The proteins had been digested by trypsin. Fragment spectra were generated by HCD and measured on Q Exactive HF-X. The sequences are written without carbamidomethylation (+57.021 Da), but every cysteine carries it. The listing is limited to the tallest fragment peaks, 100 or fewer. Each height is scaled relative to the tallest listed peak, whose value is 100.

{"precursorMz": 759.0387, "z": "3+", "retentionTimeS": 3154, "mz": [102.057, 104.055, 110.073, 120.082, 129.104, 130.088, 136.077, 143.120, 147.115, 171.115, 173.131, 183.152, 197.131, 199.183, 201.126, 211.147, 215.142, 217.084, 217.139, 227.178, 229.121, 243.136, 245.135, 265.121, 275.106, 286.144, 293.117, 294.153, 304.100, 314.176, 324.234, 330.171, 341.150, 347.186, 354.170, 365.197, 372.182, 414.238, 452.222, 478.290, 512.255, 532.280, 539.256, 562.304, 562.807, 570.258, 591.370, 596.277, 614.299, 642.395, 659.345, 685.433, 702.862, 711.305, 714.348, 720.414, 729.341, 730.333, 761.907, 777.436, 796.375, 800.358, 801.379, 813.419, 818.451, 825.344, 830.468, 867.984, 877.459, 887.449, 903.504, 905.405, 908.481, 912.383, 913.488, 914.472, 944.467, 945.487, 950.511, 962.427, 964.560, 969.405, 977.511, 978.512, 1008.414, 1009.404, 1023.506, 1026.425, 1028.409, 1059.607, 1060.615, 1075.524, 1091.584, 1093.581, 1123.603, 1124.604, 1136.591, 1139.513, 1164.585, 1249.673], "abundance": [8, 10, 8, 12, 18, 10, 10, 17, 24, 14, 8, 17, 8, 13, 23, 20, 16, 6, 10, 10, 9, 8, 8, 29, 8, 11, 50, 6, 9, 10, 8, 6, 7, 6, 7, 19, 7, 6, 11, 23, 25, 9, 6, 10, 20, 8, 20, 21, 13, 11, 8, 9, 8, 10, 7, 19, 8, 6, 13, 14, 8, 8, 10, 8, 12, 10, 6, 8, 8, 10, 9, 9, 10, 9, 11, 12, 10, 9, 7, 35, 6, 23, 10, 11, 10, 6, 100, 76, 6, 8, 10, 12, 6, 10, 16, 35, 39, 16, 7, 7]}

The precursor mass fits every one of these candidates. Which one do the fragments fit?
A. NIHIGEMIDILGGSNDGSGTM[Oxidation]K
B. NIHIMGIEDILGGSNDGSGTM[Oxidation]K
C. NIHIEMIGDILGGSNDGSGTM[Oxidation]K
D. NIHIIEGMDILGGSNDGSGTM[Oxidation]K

It is D, NIHIIEGMDILGGSNDGSGTM[Oxidation]K.

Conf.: near certain
Explained peaks: 1023.51 [b9], 1026.43 [y11], 1136.59 [b10], 962.43 [y11-64], 512.26 [b9(2+)], 147.12 [y1], 969.41 [y10], 596.28 [y6], 591.37 [b5], 365.20 [b3], 720.41 [b6], 129.10 [y1-18], 1139.51 [y12], 777.44 [b7], 452.22 [y4], 908.48 [b8], 1008.41 [y11-18], 104.06 [M immonium], 825.34 [y8], 711.31 [y7], 130.09 [y1-17], 905.41 [y10-64], 912.38 [y9], 532.28 [y6-64], 304.10 [internal GMD], 570.26 [y12(2+)], 102.06 [E immonium], 110.07 [H immonium], 1249.67 [b11], 1009.40 [y11-17], 539.26 [y5], 294.15 [y2], 347.19 [b3-18]